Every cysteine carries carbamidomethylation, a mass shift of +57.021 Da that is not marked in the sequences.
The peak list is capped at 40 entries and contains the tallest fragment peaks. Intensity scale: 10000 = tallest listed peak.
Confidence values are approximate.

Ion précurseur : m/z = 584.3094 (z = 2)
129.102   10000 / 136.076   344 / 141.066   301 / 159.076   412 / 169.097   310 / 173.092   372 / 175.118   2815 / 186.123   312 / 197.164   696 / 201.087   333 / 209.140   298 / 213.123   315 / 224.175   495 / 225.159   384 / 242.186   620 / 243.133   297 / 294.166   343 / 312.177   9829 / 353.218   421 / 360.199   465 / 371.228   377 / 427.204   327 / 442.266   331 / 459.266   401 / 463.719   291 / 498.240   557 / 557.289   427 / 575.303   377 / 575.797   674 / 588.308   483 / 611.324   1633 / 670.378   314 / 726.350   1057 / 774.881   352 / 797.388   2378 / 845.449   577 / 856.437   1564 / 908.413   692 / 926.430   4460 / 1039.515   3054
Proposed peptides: {"KLEADLADHR": "almost certain, 99%"}
Modified residues: none | Elemental formula: C49H82N16O17 | Matched intensity: 69% | Protein match: Non-muscle myosin II heavy chain (Q8SWQ7)
Peaks accounted for: 173.09 (EA-CO internal) | 175.12 (y1) | 201.09 (EA internal) | 224.18 (b2-H2O) | 225.16 (b2-NH3) | 242.19 (b2) | 243.13 (LE internal) | 294.17 (y2-H2O) | 312.18 (y2) | 353.22 (b3-H2O) | 371.23 (b3) | 427.20 (y3) | 442.27 (b4) | 463.72 (y8^2) | 498.24 (y4) | 557.29 (b5) | 575.30 (prec-H2O^2) | 575.80 (prec-NH3^2) | 611.32 (y5) | 670.38 (b6) | 726.35 (y6) | 797.39 (y7) | 856.44 (b8) | 908.41 (y8-H2O) | 926.43 (y8) | 1039.52 (y9)

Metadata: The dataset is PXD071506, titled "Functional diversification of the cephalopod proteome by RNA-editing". Organisms in this study: Homo sapiens and Doryteuthis pealeii. For digestion, trypsin was used. Recorded with HCD fragmentation (instrument: Orbitrap Exploris 480).